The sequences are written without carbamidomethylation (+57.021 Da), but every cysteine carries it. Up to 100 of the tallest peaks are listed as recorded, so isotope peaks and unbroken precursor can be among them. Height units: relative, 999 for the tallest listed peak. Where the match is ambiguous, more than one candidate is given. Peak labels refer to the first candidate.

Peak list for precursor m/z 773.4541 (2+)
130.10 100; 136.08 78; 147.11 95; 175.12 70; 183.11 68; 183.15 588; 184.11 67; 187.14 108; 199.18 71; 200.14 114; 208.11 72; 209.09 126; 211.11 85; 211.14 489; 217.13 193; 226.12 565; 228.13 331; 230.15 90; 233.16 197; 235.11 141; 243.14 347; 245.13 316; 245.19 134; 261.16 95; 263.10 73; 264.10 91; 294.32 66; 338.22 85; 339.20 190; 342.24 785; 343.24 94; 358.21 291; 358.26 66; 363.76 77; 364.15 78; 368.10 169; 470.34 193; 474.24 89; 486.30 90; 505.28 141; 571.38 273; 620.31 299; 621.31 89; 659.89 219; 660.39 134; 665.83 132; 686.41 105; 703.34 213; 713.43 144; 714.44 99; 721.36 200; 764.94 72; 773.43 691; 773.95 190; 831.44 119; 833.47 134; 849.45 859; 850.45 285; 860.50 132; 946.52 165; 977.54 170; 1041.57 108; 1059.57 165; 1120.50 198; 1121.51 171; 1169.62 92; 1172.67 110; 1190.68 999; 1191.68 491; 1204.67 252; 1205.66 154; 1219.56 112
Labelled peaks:
mz,ion
245.19,y2
342.24,y3
470.34,y4
571.38,y5
686.41,y6
833.47,y7
1190.68,y10
659.89,y11++
228.13,b2
713.43,b6
860.50,b7
1204.67,b10
1172.67,y10-H2O
211.11,b2-NH3
338.22,b3-H2O
339.20,b3-NH3
200.14,a2
764.94,prec-NH3++
358.21,int. PFL
364.15,int. FDT
486.30,int. KPFL
505.28,int. PFLF
620.31,int. PFLFD
721.36,int. PFLFDT
343.24,y3 M+1
621.31,int. PFLFD M+1
660.39,y11++ M+1
714.44,b6 M+1
1191.68,y10 M+1
1205.66,b10 M+1
Peptide call: LNKPFLFDTKPLI
How sure: 99%
Runners-up: none
Modifications: none; Bond coverage: 8 of 12; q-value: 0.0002; From protein: Calnexin (CANX, P27824); Location: 135-147; Taxon: Homo sapiens; Order taken from the database: L1-N2, P4-L6

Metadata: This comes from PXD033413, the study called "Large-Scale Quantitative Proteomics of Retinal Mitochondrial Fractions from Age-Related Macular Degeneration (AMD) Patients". Source organism: Homo sapiens. Conditions of this sample: material: retinal pigment epithelium, organelle-enriched fraction; clinical group: early AMD (Minnesota Grading System stage 2). Proteolytic enzyme: trypsin. Data acquired on Orbitrap Fusion Lumos.